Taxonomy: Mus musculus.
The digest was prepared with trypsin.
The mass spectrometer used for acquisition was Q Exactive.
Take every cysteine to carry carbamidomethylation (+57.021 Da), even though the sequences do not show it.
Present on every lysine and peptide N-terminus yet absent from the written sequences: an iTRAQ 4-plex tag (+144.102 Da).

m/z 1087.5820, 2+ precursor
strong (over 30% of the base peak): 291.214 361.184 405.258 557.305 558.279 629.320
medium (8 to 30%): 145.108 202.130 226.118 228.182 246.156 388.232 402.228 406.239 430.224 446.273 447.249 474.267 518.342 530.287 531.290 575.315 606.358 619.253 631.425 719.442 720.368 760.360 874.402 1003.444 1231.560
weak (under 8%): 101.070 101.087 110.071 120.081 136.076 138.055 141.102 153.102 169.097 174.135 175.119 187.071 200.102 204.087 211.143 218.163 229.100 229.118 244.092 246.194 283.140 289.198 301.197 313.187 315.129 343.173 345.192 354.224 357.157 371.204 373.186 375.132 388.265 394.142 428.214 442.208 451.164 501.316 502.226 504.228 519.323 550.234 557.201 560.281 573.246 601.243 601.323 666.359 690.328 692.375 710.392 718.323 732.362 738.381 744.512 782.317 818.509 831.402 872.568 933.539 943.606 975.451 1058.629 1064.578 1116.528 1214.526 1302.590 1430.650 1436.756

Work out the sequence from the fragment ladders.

The 2+ precursor at m/z 1087.5820 corresponds to a neutral mass of 2173.149 Da.

y series, read from the C-terminus, beginning at water plus a proton (19.018):
y1 291.214: +272.196 = K(+144.10)
y2 405.258: +114.044 = N
y3 518.342: +113.084 = L/I
y4 631.425: +113.083 = L/I
y5 744.512: +113.087 = L/I
y6 872.568: +128.056 = Q
y7 943.606: +71.038 = A
y8 1058.629: +115.023 = D
MH+ exceeds the last y ion by 1115.53, corresponding to an unread stretch

b-ion ladder, read starting at the N-terminus, from a single proton (1.007):
b1 202.130: +201.123 = G with the terminal +144.10
b3 430.224: +228.094 = a gap that fits D + L/I, or E + V, or M + P, or N + N (order open)
b4 558.279: +128.055 = Q
b5 629.320: +71.041 = A
b6 760.360: +131.040 = M
b7 874.402: +114.042 = N
b8 1003.444: +129.042 = E
b9 1116.528: +113.084 = L/I
b10 1231.560: +115.032 = D
b11 1302.590: +71.030 = A
b12 1430.650: +128.060 = Q

These steps get as far as G[gap 228.094]QAMNELDAQLLLNK, leaving the gaps open. L is written for L/I.

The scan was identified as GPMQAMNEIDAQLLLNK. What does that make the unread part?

Gap 228.094 -> PM (228.093)
The whole peptide comes to 2173.148 Da, against 2173.149 measured.

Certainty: 99%
Fragment matches:
  291.214 y1+
  405.258 y2+
  518.342 y3+
  631.425 y4+
  744.512 y5+
  872.568 y6+
  943.606 y7+
  1058.629 y8+
  202.130 b1+
  430.224 b3+
  558.279 b4+
  629.320 b5+
  760.360 b6+
  874.402 b7+
  1003.444 b8+
  1116.528 b9+
  1231.560 b10+
  1302.590 b11+
  1430.650 b12+
  388.232 y2-NH3+
  501.316 y3-NH3+
  1214.526 b10-NH3+
  174.135 a1+
  402.228 a3+
  530.287 a4+
  601.323 a5+
  732.362 a6+
  975.451 a8+
  313.187 int AQL
  315.129 int DAQ
  357.157 int PMQ
  375.132 int MNE
  428.214 int IDAQ
  101.070 immonium Q
  145.108 intact tag